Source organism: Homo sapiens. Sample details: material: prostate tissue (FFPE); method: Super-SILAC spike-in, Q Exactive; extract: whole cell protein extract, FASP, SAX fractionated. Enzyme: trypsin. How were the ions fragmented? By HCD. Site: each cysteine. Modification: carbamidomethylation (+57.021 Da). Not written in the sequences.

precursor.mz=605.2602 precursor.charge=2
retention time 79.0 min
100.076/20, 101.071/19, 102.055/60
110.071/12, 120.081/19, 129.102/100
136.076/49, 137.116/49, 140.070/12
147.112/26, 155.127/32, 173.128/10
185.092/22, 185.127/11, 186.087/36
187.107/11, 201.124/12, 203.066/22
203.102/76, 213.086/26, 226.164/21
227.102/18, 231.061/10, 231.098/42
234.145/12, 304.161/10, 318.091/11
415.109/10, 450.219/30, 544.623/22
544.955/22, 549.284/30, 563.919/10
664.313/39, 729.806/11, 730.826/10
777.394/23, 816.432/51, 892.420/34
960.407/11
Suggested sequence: SN[Deamidated]DDLDVSESK
Match probability: 99%
Chemical formula: C47H76N12O25; Calculated monoisotopic mass: 1208.5045 Da; Error: +1.1 ppm; Intensity explained: 38%; Bonds covered: 8 of 10; Protein match: NAD-dependent protein deacetylase sirtuin-1 (SIRT1, Q96EB6); Residues: 562-572; Neutral mass: 1208.506 Da; Residues the ladder does not order: S1-N2, S8-E9
Explained peaks:
- 102.055: immonium E
- 129.102: y1-H2O
- 147.112: y1
- 203.066: b2
- 234.145: y2
- 318.091: b3
- 415.109: b4-H2O
- 450.219: y4
- 549.284: y5
- 664.313: y6
- 777.394: y7
- 892.420: y8